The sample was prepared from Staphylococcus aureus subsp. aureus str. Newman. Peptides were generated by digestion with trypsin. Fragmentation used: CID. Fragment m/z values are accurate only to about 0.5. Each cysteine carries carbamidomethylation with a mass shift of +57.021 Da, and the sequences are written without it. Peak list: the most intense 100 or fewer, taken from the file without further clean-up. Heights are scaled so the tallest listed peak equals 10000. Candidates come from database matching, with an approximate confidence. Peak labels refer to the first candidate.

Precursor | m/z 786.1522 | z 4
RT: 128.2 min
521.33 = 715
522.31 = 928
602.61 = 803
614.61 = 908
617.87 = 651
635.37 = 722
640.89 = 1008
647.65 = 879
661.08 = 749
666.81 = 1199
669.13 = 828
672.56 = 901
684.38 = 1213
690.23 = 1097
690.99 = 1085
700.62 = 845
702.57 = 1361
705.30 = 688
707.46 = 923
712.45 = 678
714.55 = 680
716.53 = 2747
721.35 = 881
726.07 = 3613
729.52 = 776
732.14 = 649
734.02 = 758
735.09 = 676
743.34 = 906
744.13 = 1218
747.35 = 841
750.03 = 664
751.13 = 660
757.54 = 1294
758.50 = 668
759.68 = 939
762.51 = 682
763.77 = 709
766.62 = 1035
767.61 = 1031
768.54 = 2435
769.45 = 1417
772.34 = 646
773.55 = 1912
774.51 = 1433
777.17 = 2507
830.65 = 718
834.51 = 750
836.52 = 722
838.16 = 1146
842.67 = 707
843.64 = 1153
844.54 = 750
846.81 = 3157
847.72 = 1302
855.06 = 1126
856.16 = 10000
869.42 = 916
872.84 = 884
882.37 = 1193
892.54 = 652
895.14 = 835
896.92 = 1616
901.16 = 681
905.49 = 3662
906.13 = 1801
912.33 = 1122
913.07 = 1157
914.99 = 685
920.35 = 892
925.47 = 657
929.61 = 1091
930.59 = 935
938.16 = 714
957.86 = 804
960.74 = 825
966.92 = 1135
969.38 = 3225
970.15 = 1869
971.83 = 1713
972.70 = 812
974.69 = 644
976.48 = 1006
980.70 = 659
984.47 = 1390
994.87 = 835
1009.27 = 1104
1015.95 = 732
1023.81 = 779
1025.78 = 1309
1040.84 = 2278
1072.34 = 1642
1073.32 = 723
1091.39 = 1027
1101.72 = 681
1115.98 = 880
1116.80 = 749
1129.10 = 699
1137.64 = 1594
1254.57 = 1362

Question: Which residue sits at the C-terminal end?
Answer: Lysine, symbol K.

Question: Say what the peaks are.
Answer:
  522.31 y5
  635.37 y6
  1137.64 y10
  726.07 y13^2
  856.16 y15^2
  905.49 y16^2
  969.38 y17^2
  705.30 b6
  762.51 b7
  1091.39 b10
  666.81 b12^2
  716.53 b13^2
  846.81 b15^2
  1115.98 b20^2

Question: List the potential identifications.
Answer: DKQGYIGAEELQVFLANKPEIYICGGTK
Probability: 99%

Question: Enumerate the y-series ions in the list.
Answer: y5, y6, y10, y13, y15, y16 and y17.